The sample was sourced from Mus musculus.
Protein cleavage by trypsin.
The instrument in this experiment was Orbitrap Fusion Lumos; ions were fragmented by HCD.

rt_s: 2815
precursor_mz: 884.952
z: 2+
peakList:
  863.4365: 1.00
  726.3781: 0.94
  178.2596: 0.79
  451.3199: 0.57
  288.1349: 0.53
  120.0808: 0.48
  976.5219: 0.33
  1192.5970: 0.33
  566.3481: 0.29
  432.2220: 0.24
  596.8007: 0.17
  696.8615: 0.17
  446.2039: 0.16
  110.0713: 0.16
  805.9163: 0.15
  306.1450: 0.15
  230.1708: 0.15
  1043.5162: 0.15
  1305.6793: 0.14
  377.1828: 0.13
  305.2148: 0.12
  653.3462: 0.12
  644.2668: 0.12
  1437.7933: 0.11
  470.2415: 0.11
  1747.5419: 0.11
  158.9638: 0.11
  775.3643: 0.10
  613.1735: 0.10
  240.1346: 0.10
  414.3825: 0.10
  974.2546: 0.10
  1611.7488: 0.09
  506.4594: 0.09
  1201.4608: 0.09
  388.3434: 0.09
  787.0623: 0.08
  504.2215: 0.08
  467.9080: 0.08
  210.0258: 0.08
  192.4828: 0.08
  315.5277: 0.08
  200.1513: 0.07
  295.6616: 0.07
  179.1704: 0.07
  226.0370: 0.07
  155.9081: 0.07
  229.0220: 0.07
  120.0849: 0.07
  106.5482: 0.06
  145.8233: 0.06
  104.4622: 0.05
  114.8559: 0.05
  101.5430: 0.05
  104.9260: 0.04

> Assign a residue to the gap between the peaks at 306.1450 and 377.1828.
Measured gap 71.0378 versus residue mass 71.0371: a match to alanine (A).

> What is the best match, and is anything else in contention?
GTFASLSELHC[+57.0215]DK[+304.2071] - confident, 99%

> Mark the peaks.
- 110.0713: H immonium
- 120.0808: F immonium
- 288.1349: b3-H2O
- 305.2148: cleaved tag
- 306.1450: b3
- 377.1828: b4
- 446.2039: b5-H2O
- 451.3199: y1
- 566.3481: y2
- 596.8007: y7²⁺
- 653.3462: y8²⁺
- 696.8615: y9²⁺
- 726.3781: y3
- 775.3643: b8-H2O
- 805.9163: y11²⁺
- 863.4365: y4
- 976.5219: y5
- 1043.5162: b10
- 1192.5970: y7
- 1305.6793: y8

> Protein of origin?
Hemoglobin subunit beta-2 (Hbb-b2, P02089), residues 84 to 96 (shared; other genes: 5).

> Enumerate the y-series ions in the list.
y1, y2, y3, y4, y5, y7, y8, y9 and y11.